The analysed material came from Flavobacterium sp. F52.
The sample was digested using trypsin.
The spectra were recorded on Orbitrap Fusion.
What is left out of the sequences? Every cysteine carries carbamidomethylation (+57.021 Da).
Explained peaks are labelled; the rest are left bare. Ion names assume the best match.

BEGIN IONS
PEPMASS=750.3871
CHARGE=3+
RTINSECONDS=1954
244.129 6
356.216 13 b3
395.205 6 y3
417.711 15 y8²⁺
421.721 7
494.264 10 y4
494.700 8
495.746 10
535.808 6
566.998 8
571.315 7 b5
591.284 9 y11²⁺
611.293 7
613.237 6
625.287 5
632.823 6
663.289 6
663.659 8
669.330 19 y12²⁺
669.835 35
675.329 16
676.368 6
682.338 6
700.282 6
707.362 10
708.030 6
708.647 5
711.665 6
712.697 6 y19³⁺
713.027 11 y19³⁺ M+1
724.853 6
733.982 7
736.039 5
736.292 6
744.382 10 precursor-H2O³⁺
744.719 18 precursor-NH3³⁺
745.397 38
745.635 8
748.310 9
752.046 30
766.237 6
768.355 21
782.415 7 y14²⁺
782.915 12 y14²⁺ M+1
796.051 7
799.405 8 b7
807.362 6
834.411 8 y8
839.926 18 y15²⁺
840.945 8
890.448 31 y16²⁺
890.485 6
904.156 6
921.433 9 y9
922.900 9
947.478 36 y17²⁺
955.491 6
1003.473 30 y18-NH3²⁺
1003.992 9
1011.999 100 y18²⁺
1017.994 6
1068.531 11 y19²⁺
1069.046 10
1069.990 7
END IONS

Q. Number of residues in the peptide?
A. It has 20 residues.

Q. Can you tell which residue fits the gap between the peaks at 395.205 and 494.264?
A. The distance between the peaks is 99.059, which fits the residue mass of valine (V), 99.068.

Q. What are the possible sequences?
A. IIENTDLIRPYSPGADVGYR
Assignment confidence: near certain, 99%